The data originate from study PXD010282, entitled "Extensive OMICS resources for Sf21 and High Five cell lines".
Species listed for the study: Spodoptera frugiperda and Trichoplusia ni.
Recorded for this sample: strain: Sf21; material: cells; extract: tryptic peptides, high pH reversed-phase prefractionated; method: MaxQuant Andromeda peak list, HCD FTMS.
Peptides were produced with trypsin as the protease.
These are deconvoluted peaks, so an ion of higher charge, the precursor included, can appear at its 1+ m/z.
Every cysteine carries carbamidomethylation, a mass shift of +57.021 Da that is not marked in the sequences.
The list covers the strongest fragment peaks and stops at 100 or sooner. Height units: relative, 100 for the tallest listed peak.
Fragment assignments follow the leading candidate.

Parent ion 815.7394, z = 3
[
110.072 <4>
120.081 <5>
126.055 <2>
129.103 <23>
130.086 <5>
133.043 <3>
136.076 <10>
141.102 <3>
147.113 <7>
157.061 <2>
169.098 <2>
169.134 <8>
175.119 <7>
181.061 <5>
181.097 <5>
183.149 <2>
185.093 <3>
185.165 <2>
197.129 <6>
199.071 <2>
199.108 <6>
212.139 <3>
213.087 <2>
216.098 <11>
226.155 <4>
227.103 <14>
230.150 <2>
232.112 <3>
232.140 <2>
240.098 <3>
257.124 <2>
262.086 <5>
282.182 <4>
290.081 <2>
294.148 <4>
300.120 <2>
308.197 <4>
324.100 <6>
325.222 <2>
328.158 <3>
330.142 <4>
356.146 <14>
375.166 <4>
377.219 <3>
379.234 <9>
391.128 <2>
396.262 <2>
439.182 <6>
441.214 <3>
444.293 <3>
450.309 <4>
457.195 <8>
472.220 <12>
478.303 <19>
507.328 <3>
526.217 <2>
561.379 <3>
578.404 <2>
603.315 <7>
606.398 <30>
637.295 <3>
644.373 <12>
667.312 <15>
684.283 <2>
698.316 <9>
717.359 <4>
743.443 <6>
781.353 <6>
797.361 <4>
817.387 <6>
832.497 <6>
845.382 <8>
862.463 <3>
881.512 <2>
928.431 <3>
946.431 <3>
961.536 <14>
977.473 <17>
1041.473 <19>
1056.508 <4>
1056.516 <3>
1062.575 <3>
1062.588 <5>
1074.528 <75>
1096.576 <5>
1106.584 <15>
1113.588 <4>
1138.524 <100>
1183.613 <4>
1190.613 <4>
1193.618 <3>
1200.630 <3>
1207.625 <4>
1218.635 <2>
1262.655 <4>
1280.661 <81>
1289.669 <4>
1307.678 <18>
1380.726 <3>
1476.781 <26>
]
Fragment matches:
  147.113 y1
  294.148 y2
  441.214 y3
  667.312 y5
  781.353 y6
  1041.473 y8
  1138.524 y9
  226.155 b2
  507.328 b5
  606.398 b6
  832.497 b8
  961.536 b9
  1062.588 b10
  1307.678 b13
  129.103 y1-H2O
  130.086 y1-NH3
  230.150 y2-CH4SO
  377.219 y3-CH4SO
  603.315 y5-CH4SO
  717.359 y6-CH4SO
  977.473 y8-CH4SO
  1074.528 y9-CH4SO
  1218.635 b12-H2O
  1289.669 b13-H2O
  578.404 a6
  282.182 int(PLA)
  308.197 int(PPL)
  356.146 int(PEE)
  375.166 int(PYN)
  379.234 int(PPLA)
  457.195 int(PEET)
  472.220 int(PPYN)
  478.303 int(PPLAV)
  698.316 int(PPYNPE)
  120.081 Imm-F
  136.076 Imm-Y
Call: KPPLAVPEETSSAPPYNPEFM(ox)K
ID confidence: 99%
Could also be: none
PTMs: oxidation on M21
Chemical formula: C111H169N25O35S
Theoretical neutral mass: 2444.1934 Da
Mass error: +1.2 ppm
Intensity explained: 56%
Cleavages seen: 13 of 21
Precursor neutral mass: 2444.196 Da
Order not shown by the fragments: K1-P2, P3-A5, P7-E8, S11-A13, P15-Y16, P18-E19